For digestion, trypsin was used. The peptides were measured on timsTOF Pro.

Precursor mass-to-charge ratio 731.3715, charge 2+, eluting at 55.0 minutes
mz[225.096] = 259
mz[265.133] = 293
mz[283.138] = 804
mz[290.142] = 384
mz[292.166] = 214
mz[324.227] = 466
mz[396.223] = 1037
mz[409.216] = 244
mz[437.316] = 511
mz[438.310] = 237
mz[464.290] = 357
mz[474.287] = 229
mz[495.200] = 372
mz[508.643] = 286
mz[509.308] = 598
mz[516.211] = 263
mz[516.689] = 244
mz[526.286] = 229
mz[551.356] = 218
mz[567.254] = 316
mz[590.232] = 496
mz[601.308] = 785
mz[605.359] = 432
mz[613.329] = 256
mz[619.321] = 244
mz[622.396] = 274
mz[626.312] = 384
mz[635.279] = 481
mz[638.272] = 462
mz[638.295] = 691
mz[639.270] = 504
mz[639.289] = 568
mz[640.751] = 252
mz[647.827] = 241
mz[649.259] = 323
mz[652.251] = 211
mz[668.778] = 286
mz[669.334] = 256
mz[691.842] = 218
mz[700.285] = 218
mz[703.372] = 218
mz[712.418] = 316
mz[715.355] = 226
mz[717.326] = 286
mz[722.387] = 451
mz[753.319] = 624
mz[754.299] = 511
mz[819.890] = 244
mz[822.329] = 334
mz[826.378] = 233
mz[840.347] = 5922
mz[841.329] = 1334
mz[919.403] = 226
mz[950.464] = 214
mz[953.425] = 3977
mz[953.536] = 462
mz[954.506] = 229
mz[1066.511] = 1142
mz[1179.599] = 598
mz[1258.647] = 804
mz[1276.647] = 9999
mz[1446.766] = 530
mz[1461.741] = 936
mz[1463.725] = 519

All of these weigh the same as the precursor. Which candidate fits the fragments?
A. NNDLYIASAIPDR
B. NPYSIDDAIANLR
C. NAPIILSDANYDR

Answer: C
The b and y ion matches total 1 for A, 0 for B and 13 for C.

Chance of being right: 0.99
Fragment annotation: 265.133 (b3-H2O+); 283.138 (b3+); 290.142 (y2+); 324.227 (internal PII); 396.223 (b4+); 509.308 (b5+); 567.254 (y4+); 605.359 (b6-NH3+); 622.396 (b6+); 638.295 (y5+); 753.319 (y6+); 822.329 (y7-H2O+); 840.347 (y7+); 953.425 (y8+); 1066.511 (y9+); 1179.599 (y10+); 1258.647 (y11-H2O+); 1276.647 (y11+)